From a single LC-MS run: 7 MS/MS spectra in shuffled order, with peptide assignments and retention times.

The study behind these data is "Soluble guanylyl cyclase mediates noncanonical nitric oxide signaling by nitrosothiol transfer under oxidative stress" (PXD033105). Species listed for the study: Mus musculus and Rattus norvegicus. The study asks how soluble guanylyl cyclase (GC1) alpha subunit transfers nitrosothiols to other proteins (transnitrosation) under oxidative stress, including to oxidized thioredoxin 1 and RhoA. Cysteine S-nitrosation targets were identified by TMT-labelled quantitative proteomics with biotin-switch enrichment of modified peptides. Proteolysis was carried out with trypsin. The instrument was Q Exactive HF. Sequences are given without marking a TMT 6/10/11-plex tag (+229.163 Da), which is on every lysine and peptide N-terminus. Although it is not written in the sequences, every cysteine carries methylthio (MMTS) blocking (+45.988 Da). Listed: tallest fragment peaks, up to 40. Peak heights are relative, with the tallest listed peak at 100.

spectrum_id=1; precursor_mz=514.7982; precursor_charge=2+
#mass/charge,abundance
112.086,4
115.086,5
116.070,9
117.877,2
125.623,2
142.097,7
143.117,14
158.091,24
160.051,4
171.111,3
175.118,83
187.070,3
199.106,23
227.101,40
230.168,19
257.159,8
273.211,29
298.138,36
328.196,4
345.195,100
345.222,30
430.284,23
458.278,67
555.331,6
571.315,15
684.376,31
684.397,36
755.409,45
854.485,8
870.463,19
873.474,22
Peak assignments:
175.118 y1
345.222 y3
571.315 y5
684.397 y6
345.195 b1
458.278 b2
555.331 b3
684.376 b4
755.409 b5
854.485 b6
158.091 y1-NH3
257.159 y2-NH3
328.196 y3-NH3
430.284 a2
143.117 internal AV-CO
171.111 internal AV
199.106 internal PE-CO
227.101 internal PE
298.138 internal PEA
112.086 Imm-R-NH3
230.168 intact tag
Match: DLPEAVR
Match confidence: confident
Other possibilities: none in contention
Eluted at 91.2 min

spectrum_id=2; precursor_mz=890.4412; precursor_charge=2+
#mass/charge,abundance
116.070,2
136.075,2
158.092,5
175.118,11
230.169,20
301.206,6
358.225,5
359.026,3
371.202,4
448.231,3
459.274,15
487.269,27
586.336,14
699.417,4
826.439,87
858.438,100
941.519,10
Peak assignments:
175.118 y1
448.231 y4
301.206 b1
358.225 b2
487.269 b3
586.336 b4
699.417 b5
941.519 b7
158.092 y1-NH3
459.274 a3
858.438 precursor-CH4SO++
230.169 intact tag
Match: AGEVINQPM(+15.99)M(+15.99)MAAR
Match confidence: probable
Other possibilities: AGEVINQPM(+15.99)MM(+15.99)AAR [unlikely]
Eluted at 99.8 min

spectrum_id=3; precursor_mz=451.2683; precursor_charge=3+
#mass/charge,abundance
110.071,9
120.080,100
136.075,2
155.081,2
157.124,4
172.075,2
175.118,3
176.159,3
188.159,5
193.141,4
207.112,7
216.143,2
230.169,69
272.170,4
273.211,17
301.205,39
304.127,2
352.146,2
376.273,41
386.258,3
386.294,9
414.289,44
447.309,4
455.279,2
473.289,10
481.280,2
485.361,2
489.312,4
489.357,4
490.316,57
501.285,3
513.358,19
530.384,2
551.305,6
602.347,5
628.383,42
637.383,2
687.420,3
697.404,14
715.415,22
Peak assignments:
376.273 y1
490.316 y2
637.383 y3
301.205 b1
414.289 b2
513.358 b3
628.383 b4
715.415 b5
473.289 y2-NH3
697.404 b5-H2O
273.211 a1
386.294 a2
485.361 a3
687.420 a5
120.080 Imm-F
230.169 intact tag
Match: ALVDSFNK
Match confidence: confident
Other possibilities: none in contention
Eluted at 136.7 min

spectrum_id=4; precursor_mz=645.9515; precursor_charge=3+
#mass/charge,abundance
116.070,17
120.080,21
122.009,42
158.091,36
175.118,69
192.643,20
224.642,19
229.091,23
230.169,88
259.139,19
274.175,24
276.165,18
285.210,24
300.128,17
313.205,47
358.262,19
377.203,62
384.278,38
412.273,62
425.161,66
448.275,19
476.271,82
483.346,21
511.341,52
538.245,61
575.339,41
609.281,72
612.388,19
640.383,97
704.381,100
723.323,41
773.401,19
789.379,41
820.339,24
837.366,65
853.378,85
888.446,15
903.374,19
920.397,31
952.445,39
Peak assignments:
175.118 y1
276.165 y2
425.161 y3
538.245 y4
609.281 y5
723.323 y6
837.366 y7
377.203 b1
476.271 b2
575.339 b3
704.381 b4
853.378 b5
952.445 b6
158.091 y1-NH3
259.139 y2-NH3
820.339 y7-NH3
920.397 y8-CH4SO
412.273 b2-CH4SO
511.341 b3-CH4SO
640.383 b4-CH4SO
789.379 b5-CH4SO
888.446 b6-CH4SO
448.275 a2
229.091 internal NN
300.128 internal NNA
230.169 intact tag
Match: M(+15.99)VVECVM(+15.99)NNAICTR
Match confidence: confident
Other possibilities: none in contention
Eluted at 163.2 min

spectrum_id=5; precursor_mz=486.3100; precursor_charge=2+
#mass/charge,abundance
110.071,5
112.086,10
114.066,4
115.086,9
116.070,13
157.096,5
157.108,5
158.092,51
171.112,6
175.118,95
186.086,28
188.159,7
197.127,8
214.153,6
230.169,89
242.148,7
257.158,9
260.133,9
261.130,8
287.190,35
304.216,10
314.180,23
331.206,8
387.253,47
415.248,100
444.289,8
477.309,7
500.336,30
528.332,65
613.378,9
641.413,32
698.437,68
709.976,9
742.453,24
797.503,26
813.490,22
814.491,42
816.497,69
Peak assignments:
175.118 y1
331.206 y3
444.289 y4
287.190 b1
415.248 b2
528.332 b3
641.413 b4
698.437 b5
797.503 b6
157.108 y1-H2O
158.092 y1-NH3
257.158 y2-NH3
314.180 y3-NH3
387.253 a2
500.336 a3
477.309 precursor-H2O++
157.096 internal GV
171.112 internal IG
214.153 internal QL-CO
242.148 internal QL
112.086 Imm-R-NH3
230.169 intact tag
Match: GQLIGVR
Match confidence: confident
Other possibilities: none in contention
Eluted at 91.0 min

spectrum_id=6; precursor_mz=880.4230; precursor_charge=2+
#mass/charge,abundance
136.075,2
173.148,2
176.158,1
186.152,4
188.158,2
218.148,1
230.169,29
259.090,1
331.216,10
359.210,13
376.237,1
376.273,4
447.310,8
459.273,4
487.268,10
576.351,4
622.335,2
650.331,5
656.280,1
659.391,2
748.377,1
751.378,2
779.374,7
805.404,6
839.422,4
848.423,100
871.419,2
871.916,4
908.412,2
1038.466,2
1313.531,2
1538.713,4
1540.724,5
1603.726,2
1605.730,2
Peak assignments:
376.273 y1
447.310 y2
576.351 y3
359.210 b1
487.268 b2
650.331 b3
779.374 b4
908.412 b5
1313.531 b8
659.391 y4-CH4SO
331.216 a1
459.273 a2
622.335 a3
751.378 a4
848.423 precursor-CH4SO++
871.419 precursor-H2O++
136.075 Imm-Y
230.169 intact tag
871.916 precursor-H2O++ isotope
Match: EQYEEEM(+15.99)EAK
Match confidence: confident
Other possibilities: none in contention
Eluted at 82.4 min

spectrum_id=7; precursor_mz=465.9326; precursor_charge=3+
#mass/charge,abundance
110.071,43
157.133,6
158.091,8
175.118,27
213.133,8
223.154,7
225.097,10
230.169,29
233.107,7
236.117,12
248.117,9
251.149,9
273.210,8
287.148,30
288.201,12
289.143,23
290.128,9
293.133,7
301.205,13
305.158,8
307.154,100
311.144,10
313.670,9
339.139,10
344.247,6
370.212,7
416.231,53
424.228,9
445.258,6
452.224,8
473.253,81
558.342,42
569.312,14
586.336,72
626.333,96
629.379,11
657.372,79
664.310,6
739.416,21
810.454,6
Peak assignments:
175.118 y1
288.201 y2
213.133 y3++
569.312 y5
626.333 y6
313.670 y6++
739.416 y7
370.212 y7++
810.454 y8
301.205 b1
416.231 b2
473.253 b3
586.336 b4
657.372 b5
158.091 y1-NH3
305.158 y6-NH3++
273.210 a1
445.258 a3
558.342 a4
629.379 a5
223.154 internal HL-CO
225.097 internal SH
251.149 internal HL
339.139 internal GGSH
110.071 Imm-H
230.169 intact tag
Match: ADGLALGGSHLR
Match confidence: confident
Other possibilities: none in contention
Eluted at 95.3 min